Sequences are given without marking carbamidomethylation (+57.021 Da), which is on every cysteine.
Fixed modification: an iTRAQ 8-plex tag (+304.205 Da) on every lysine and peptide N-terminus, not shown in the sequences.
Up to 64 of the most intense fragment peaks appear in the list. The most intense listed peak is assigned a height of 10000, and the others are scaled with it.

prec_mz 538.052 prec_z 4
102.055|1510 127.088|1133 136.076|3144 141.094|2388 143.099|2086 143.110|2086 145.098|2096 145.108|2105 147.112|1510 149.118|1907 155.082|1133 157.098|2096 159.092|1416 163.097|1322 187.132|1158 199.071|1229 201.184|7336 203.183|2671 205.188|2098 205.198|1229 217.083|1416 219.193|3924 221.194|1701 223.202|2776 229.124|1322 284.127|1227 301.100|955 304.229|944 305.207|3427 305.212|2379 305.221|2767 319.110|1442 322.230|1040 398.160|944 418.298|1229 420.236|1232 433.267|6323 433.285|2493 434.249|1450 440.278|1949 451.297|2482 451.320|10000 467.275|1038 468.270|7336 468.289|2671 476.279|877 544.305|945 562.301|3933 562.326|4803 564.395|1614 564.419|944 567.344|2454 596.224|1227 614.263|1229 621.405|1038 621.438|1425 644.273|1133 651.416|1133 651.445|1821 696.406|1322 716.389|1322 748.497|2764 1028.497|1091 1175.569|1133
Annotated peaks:
E immonium: 102.055
tag ion: 305.212
b1: 433.267
y1: 451.320
b2-18: 544.305
y2: 564.395
y3: 651.445
b4: 716.389
y4: 748.497
b7-18: 1028.497
b8: 1175.569
Interpretation: QEPGENSEILPSLK
Match confidence: high
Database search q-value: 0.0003; Source protein: Glutathione peroxidase (GPX3, A0ABI7YDU6); Organism: Felis catus

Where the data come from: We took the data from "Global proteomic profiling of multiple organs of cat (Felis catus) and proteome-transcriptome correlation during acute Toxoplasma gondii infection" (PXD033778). Sampled organism(s): Felis catus. Recorded for this sample: time: 7 days post-infection. enzyme=trypsin. Source instrument: TripleTOF 5600.